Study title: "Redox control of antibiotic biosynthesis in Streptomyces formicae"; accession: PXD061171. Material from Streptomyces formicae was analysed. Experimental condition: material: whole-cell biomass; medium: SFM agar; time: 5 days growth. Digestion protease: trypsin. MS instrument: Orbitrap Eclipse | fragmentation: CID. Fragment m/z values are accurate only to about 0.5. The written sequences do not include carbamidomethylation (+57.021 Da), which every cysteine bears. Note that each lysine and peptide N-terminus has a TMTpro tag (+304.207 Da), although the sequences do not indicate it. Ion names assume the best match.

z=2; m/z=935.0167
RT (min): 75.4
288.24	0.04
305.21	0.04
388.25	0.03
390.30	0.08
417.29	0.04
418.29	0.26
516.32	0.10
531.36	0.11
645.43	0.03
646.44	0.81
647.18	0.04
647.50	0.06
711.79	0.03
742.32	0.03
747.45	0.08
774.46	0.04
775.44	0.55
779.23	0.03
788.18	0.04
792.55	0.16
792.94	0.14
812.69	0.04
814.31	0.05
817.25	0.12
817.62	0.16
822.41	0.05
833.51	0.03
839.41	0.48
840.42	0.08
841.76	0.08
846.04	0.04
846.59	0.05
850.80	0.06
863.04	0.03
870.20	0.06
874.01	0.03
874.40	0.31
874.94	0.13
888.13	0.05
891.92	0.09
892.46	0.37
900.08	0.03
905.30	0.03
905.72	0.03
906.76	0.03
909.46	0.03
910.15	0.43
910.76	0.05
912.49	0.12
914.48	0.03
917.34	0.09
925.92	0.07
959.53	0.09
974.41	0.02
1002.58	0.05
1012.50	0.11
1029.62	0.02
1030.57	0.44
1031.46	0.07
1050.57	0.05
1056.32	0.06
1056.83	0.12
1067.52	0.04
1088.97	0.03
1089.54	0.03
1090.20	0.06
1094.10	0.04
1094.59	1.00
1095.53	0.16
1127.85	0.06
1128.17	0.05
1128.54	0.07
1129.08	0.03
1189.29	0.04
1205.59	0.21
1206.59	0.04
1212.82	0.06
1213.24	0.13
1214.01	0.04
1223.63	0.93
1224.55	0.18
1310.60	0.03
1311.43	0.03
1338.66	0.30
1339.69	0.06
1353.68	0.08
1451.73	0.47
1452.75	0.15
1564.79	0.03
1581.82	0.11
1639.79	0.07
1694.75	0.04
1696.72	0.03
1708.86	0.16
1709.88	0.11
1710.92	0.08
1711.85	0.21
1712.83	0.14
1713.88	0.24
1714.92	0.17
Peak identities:
288.24: y2
417.29: y3
516.32: y4
645.43: y5
742.32: y6
839.41: y7
1094.59: y10
1223.63: y11
1338.66: y12
1451.73: y13
418.29: b1
531.36: b2
646.44: b3
775.44: b4
959.53: b6
1030.57: b7
1353.68: b10
1581.82: b12
822.41: y7-NH3
1205.59: y11-H2O
1012.50: b7-H2O
390.30: a1
747.45: a4
1002.58: a7
840.42: y7 isotope
1031.46: b7 isotope
1095.53: y10 isotope
1224.55: y11 isotope
1339.69: y12 isotope
Candidate sequences:
1. ILDEPSAPPEVELR - almost certain, 99%
PTMs: only the fixed ones
Theoretical neutral mass: 1868.0216 Da
Error: -1.5 ppm
Explained intensity: 55%
From protein: Putative DNA-binding protein (KY5_1438c, A0A291Q4M8)
Position in protein: 211-224
Taxon: Streptomyces formicae
Stretches of unproven order: P5-S6, L13-R14